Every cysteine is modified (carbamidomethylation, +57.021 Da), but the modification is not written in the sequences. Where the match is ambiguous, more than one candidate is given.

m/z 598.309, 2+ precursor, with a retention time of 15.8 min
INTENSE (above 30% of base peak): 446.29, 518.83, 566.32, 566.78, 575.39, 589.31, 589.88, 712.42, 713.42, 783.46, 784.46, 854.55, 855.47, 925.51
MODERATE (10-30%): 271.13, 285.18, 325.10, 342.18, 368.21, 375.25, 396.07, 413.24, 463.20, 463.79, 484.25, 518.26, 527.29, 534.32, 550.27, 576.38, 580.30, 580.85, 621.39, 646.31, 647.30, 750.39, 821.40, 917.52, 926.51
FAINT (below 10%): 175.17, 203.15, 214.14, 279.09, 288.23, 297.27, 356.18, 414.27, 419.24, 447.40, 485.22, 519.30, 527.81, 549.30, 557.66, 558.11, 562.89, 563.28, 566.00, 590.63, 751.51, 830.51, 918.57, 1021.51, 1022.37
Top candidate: AAQAAAHEASLR (0.99)
Chemical formula: C49H82N18O17
Theoretical neutral mass: 1194.6105 Da
Matched intensity: 59%
Cleavages seen: 11 of 11
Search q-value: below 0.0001
From protein: Cilia- and flagella-associated protein 36 (AB1Y20_014720, A0AB34IDY0)
Residues the ladder does not order: none
Peak identities:
175.17 → y1+
271.13 → b3+
288.23 → y2+
325.10 → b4-NH3+
342.18 → b4+
375.25 → y3+
413.24 → b5+
414.27 → b5+ isotope
446.29 → y4+
447.40 → y4+ isotope
463.20 → y9++
484.25 → b6+
485.22 → b6+ isotope
527.29 → y10++
563.28 → y11++
575.39 → y5+
576.38 → y5+ isotope
589.31 → p-H2O++
621.39 → b7+
712.42 → y6+
713.42 → y6+ isotope
750.39 → b8+
751.51 → b8+ isotope
783.46 → y7+
784.46 → y7+ isotope
821.40 → b9+
854.55 → y8+
855.47 → y8+ isotope
925.51 → y9+
926.51 → y9+ isotope
1021.51 → b11+

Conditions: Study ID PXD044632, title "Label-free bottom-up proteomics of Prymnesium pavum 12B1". In terms of species, the sample is from Prymnesium parvum. Sample conditions: strain: 12B1; material: lyophilized cell pellet; extract: tryptic peptides (urea/SDS lysate). Proteins were cut into peptides with trypsin. Precursors were fragmented using CID; instrument: Orbitrap Fusion. Expect fragment mass errors of up to 0.5 m/z.